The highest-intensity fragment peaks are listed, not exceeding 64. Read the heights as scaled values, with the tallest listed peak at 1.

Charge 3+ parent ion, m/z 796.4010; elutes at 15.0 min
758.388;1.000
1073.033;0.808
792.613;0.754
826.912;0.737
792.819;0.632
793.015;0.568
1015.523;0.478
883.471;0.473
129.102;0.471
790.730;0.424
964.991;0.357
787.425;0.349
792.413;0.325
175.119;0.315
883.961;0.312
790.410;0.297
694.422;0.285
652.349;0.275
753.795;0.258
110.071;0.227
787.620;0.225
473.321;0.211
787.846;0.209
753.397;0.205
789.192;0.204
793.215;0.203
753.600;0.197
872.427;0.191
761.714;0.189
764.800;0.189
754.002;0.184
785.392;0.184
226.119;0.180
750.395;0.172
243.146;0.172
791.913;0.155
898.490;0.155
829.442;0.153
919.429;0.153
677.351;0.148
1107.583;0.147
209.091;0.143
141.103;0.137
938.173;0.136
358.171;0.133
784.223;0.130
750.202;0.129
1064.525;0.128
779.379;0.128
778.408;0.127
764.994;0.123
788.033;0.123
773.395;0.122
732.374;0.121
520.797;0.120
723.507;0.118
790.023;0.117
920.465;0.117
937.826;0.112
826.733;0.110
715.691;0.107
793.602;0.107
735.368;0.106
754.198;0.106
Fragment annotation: y1 at 175.12 | y4 at 473.32 | y11 2+ at 652.35 | y13 2+ at 758.39 | y14 2+ at 826.91 | y16 2+ at 964.99 | y17 2+ at 1015.52 | y17 3+ at 677.35 | y18 2+ at 1073.03 | y18 3+ at 715.69 | b2 at 243.15 | b3 at 358.17 | b6 at 735.37 | b7 at 872.43 | y18-NH3 2+ at 1064.53 | b2-NH3 at 226.12 | prec-NH3 3+ at 790.73 | immonium H at 110.07
Match: NKDTYIHPDNSRFPNDVAKR - 90%
Formula: C103H159N33O33
Mass error: +1.4 ppm
Explained intensity: 38%
Cleavages seen: 8 of 19
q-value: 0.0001
Organism: Akkermansia muciniphila

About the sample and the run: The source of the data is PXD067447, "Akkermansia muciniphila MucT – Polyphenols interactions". Origin (species): Akkermansia muciniphila ATCC BAA-835. Conditions of this sample: strain: MucT (ATCC BAA-835); material: cells; medium: basal medium; treatment: vehicle control; time: 12 h. Digestion of the proteins employed trypsin. Measured on Orbitrap Exploris 480 (HCD).